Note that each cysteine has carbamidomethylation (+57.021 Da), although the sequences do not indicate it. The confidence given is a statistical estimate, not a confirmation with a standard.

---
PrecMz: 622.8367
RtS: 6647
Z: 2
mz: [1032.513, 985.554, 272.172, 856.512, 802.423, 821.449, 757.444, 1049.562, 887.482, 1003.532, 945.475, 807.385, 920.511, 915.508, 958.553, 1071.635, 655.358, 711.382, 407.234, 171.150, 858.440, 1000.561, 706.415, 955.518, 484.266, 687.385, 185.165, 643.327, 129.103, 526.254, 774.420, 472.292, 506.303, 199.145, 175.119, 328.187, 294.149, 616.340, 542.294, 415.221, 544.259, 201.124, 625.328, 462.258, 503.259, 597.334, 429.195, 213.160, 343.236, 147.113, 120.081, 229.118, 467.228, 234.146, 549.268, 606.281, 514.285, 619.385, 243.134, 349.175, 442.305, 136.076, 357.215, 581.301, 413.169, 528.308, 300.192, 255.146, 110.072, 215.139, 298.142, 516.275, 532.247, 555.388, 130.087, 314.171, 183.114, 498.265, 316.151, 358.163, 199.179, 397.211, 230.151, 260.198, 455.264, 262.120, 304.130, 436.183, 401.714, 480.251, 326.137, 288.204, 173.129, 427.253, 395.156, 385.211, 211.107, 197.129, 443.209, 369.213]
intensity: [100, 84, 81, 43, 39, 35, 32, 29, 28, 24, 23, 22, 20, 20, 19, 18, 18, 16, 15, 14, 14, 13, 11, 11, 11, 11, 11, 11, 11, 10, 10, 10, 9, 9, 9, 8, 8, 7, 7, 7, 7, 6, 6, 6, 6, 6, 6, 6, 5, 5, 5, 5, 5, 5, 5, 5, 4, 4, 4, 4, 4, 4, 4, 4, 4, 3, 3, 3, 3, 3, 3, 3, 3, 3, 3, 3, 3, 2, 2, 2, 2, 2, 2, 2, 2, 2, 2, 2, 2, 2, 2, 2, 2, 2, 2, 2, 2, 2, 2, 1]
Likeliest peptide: VLSSFNIPDPR
Estimated probability: 0.99
Modifications: none
Chemical formula: C56H89N15O17
Error: +2.2 ppm
Bonds covered: 7 of 10
Source protein: Putative RSC6/BAF60A-like with A SWIB domain, related protein (BN1205_003770, A0A125YTM0)
Protein's organism: Toxoplasma gondii
Neutral mass: 1243.659 Da
Interpreted peaks: immonium F = 120.081, y1 = 175.119, a2 = 185.165, b2 = 213.160, y2-NH3 = 255.146, y2 = 272.172, b3 = 300.192, b4-H2O = 369.213, int SSFN = 436.183, y4-NH3 = 467.228, y5 = 597.334, y6 = 711.382, y7 = 858.440, y8 = 945.475, y9 = 1032.513

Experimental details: Species listed for the study: Homo sapiens and Toxoplasma gondii RH. The sample: strain: RH AP2XII-1 mAID / AP2XI-2 mAID; material: infected human foreskin fibroblast cells; genotype: AP2XII-1 and AP2XI-2 conditional double knockdown (auxin-inducible degron); treatment: indole-3-acetic acid (AP2 depletion); time: 48 h; medium: DMEM with 10% fetal bovine serum. Enzymatic digestion was performed using trypsin. The instrument was Q Exactive HF.